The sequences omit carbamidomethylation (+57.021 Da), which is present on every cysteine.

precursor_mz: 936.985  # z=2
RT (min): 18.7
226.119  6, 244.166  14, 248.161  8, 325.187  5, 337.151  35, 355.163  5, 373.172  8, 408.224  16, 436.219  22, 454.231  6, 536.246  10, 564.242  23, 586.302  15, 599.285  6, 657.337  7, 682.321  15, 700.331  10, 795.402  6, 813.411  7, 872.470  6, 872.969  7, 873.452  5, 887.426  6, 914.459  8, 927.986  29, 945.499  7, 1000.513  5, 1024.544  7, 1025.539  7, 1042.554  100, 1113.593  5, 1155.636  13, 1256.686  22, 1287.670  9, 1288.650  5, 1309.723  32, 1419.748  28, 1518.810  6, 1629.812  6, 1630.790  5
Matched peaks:
244.166: y2
586.302: y5
657.337: y6
887.426: y8
1000.513: y9
1113.593: y10
1309.723: y12
564.242: b5
873.452: b8
1287.670: b12
1629.812: b15
536.246: a5
927.986: prec-H2O++
Top hit: APEEHPVLLTEAPMNPK
Reliability: 90%
Not ruled out: -
Modified residues: none; Calculated mass: 1871.9451 Da; Explained intensity: 31%; Cleavages seen: 7 of 16; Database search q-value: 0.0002; From protein: Actin (ACT1, P60010); Precursor neutral mass: 1871.955 Da; Specificity: one end was not made by the enzyme; Order not fixed by the main ion series: A1-H5, P6-V7, T10-E11, P13-N15, P16-K17

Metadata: The sample is from Saccharomyces cerevisiae. Conditions of this sample: material: affinity-purified protein complexes from cell lysate; medium: YPD rich medium; time: grown to OD600 1.0; extract: anti-FLAG or IgG bead affinity purification, on-bead trypsin digest. Digestion of the proteins employed trypsin. The spectra come from Q Exactive HF, and fragmentation was by HCD.